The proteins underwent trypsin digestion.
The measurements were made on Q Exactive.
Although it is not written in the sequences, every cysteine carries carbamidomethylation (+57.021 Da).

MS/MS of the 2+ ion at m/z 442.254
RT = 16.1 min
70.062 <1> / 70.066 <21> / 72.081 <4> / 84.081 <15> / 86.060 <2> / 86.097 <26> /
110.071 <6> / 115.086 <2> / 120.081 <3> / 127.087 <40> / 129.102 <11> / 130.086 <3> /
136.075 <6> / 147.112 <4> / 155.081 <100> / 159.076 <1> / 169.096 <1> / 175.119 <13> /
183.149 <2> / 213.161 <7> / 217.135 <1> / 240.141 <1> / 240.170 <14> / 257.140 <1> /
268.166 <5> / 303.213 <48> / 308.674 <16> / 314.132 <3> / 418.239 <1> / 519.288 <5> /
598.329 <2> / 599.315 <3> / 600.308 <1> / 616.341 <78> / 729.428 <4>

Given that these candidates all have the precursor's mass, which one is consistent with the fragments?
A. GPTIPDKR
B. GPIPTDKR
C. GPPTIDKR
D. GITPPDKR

Candidate B: GPIPTDKR.

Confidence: near certain, 99%
Explained peaks:
  70.066 imm P
  84.081 imm K-NH3
  86.097 imm L/I
  127.087 a2
  155.081 b2
  175.119 y1
  240.170 a3
  268.166 b3
  303.213 y2
  308.674 y5(2+)
  314.132 PTD internal
  418.239 y3
  519.288 y4
  598.329 y5-H2O
  599.315 y5-NH3
  616.341 y5
  729.428 y6